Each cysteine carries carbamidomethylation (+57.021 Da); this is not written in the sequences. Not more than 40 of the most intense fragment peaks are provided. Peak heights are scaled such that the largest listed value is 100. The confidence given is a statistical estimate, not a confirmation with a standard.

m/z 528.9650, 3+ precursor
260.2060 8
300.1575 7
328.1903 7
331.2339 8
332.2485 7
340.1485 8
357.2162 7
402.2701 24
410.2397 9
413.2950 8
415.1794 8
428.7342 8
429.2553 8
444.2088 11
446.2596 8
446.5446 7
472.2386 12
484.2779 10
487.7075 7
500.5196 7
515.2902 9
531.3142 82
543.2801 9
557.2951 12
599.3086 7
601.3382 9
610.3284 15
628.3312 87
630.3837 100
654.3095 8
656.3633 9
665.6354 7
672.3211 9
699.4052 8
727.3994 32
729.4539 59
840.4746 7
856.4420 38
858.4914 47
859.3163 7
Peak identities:
mz,ion
630.38,y_6
628.33,b_6
531.31,y_5
729.45,y_7
858.49,y_8
856.44,b_8
727.40,b_7
402.27,y_4
557.30,b_5
444.21,internal KDEA
410.24,b_4-H2O
415.18,internal DEAV
699.41,a_7
331.23,y_3
300.16,internal EAV
357.22,internal LKD
Suggested sequence: ALKDEAVEVVEAAIK (99%)
Mods: none | Elemental formula: C70H121N17O24 | Calculated mass: 1583.8770 Da | Precursor error: -2.4 ppm | Intensity explained: 73% | Bonds covered: 8 of 14 | Observed mass: 1583.873 Da | Residues whose order the peaks leave open: A1-E5, A13-K15

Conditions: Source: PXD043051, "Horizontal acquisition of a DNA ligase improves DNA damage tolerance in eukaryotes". The sample comes from Adineta vaga. Sample details: material: whole animal soluble protein extract. The peptides result from digestion with trypsin. Instrument | timsTOF Pro.